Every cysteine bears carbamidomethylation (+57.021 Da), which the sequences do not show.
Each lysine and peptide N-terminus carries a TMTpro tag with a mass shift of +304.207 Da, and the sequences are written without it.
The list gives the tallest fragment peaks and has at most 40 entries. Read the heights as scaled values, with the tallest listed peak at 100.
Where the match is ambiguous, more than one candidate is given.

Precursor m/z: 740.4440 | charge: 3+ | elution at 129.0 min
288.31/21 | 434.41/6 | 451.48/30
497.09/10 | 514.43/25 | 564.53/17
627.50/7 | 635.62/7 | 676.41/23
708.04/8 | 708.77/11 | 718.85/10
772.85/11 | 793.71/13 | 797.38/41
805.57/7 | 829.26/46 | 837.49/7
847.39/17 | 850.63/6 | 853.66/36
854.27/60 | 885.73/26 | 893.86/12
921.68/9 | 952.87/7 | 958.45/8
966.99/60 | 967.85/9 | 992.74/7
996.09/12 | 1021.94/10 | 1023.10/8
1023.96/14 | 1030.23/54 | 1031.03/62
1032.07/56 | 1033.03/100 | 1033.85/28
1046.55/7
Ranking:
1) EIEELKELLPEIR, 0.99
Modified residues: only the fixed ones
Theoretical neutral mass: 2218.3070 Da
Explained intensity: 29%
Cleavages seen: 7 of 12
From protein: Nuclear autoantigenic sperm protein (NASP, P49321)
Taxon: Homo sapiens
Assignments:
288.31: y2
514.43: y4
627.50: y5
708.04: y9²⁺
772.85: y10²⁺
837.49: y11²⁺
893.86: y12²⁺
434.41: b1
676.41: b3
805.57: b4
797.38: b8²⁺
853.66: b9²⁺
966.99: b11²⁺

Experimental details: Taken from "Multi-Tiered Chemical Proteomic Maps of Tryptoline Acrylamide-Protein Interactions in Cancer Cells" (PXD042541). Source species: Homo sapiens. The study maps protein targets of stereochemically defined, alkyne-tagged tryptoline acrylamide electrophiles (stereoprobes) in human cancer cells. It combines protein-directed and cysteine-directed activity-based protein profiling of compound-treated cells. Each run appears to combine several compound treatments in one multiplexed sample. The sample: strain: Ramos; material: cells. Protein cleavage by trypsin. The peptide ions were fragmented by CID. Fragment masses are of low resolution, good to about 0.5 m/z.